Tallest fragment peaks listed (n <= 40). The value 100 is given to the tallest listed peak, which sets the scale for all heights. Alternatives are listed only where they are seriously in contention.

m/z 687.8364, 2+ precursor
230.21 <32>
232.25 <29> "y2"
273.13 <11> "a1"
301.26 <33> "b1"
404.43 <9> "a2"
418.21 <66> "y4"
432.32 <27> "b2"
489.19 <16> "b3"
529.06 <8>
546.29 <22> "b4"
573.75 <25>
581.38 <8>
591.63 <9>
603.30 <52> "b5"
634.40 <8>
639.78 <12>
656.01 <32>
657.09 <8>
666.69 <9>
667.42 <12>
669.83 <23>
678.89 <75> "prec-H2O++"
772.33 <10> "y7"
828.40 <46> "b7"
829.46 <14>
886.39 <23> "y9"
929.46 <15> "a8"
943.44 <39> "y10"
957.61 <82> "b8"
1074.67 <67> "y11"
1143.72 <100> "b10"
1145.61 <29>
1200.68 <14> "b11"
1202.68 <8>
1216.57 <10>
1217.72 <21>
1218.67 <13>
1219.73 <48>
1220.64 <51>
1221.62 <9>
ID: [TMT6plex]-AMGGGPQEGEGR [very high]
Calculated mass: 1373.6561 Da; Bonds covered: 9 of 11; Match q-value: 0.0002; Protein match: Replication factor C subunit 3 (PAPYR_2522, A0ABQ8URC9); Position in protein: 126-137

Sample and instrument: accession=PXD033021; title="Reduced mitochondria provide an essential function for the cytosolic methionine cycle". The sample comes from Paratrimastix pyriformis. Experimental condition: material: cells; tmt channels: differential centrifugation subcellular fractions (LOPIT). The proteins underwent trypsin digestion. MS instrument: Orbitrap Fusion | fragmentation: CID. The fragment scans are low resolution (about ±0.5 m/z).